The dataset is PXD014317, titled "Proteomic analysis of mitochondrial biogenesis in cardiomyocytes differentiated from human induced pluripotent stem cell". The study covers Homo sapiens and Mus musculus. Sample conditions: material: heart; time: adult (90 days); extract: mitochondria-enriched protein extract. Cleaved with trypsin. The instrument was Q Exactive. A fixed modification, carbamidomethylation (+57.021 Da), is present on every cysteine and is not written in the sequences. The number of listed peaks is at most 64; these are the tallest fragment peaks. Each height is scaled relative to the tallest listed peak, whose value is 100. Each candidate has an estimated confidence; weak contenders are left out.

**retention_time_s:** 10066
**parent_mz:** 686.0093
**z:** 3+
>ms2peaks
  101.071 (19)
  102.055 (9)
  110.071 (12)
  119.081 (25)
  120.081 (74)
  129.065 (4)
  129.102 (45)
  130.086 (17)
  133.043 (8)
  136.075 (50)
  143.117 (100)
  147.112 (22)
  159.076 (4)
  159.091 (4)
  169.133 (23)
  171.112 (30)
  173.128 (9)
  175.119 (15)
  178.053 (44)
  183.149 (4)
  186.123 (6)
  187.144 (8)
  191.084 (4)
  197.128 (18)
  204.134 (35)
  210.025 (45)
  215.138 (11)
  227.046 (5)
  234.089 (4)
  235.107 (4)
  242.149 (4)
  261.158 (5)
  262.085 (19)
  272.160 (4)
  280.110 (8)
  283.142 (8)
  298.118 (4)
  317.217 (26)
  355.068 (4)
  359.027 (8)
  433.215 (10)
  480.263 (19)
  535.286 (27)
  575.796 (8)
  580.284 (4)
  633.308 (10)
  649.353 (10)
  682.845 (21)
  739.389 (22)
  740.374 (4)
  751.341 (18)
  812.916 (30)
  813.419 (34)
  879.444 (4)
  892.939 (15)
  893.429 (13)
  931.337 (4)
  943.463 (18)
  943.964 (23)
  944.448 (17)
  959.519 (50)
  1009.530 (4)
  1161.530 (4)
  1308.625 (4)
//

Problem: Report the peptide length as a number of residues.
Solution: Its length is 18 residues.

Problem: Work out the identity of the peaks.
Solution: 147.112 y(1)+ +K | 204.134 y(2)+ +G | 317.217 y(3)+ +I | 879.444 y(8)+ | 575.796 y(10)++ +RD | 633.308 y(11)++ +D | 682.845 y(12)++ +V | 739.389 y(13)++ +L | 812.916 y(14)++ +F | 892.939 y(15)++ +C | 943.463 y(16)++ +T | 171.112 b(2)+ +GI | 272.160 b(3)+ +T | 129.102 y(1)-H2O+ | 130.086 y(1)-NH3+ | 186.123 y(2)-H2O+ | 580.284 b(10)-H2O++ | 143.117 a(2)+ | 101.071 imm(Q) | 102.055 imm(E) | 120.081 imm(F) | 133.043 imm(C(cam)) | 813.419 y(14)++ isotope | 943.964 y(16)++ isotope

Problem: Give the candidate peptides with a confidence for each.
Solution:
1) GITCFLVDRDTEGFQIGK: confident

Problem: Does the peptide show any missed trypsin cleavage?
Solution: Count: 1. Location: after R9.

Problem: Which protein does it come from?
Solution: Short/branched chain specific acyl-CoA dehydrogenase, mitochondrial (Acadsb, Q9DBL1, Mus musculus), residues 231 to 248.

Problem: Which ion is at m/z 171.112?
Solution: At m/z 171.112: b(2)+, corresponding to the first 2 residues (GI), charge 1+.

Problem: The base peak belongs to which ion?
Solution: m/z 143.117 = a(2)+; the first 2 residues (GI), charge 1+, minus CO.